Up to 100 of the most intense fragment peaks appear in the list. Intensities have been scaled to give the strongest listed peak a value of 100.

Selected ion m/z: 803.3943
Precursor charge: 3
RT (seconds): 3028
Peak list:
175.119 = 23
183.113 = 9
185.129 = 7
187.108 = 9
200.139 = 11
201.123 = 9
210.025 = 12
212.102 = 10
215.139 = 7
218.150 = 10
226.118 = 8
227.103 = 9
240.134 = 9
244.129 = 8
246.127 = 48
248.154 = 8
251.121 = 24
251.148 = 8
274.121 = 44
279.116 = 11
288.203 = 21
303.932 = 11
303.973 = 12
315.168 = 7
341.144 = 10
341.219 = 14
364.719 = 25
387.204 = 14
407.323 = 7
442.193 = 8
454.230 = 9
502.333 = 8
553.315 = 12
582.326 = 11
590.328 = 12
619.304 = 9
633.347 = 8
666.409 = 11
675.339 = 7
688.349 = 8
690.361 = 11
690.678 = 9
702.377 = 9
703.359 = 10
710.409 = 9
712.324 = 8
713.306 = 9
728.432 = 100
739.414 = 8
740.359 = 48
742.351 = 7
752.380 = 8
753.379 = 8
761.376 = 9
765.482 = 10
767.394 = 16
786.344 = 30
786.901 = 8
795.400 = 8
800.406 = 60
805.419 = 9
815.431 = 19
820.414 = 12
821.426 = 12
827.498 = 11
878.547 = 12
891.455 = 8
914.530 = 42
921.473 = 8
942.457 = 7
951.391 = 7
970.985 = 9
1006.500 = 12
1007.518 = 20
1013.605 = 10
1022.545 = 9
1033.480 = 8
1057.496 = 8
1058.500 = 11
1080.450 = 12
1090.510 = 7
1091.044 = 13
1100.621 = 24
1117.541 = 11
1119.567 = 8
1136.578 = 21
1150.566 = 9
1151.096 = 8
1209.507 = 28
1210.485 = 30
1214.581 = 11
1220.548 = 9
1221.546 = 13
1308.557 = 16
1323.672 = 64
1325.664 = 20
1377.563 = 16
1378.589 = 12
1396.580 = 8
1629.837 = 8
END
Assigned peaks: 502.333 y4 | 728.432 y6 | 364.719 y6^2+ | 827.498 y7 | 914.530 y8 | 1013.605 y9 | 1100.621 y10 | 279.116 b2 | 951.391 b8 | 1080.450 b9 | 1209.507 b10 | 1308.557 b11 | 710.409 y6-H2O | 1377.563 b12-H2O | 1058.500 b19-H2O^2+ | 251.121 a2 | 454.230 internal PEVQ | 582.326 internal PEVQK
Top hit: MFFASHTEEEVSVSVPEVQKK, probability 0.99
Modifications: none
Molecular formula: C107H166N26O35S
Calculated mass: 2407.1730 Da
Error: -4.9 ppm
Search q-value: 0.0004
Organism: Mus musculus

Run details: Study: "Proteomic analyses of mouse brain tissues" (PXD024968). Taxonomy: Mus musculus. The peptides come from proteins digested with trypsin. Fragment spectra were generated by HCD and measured on Q Exactive HF.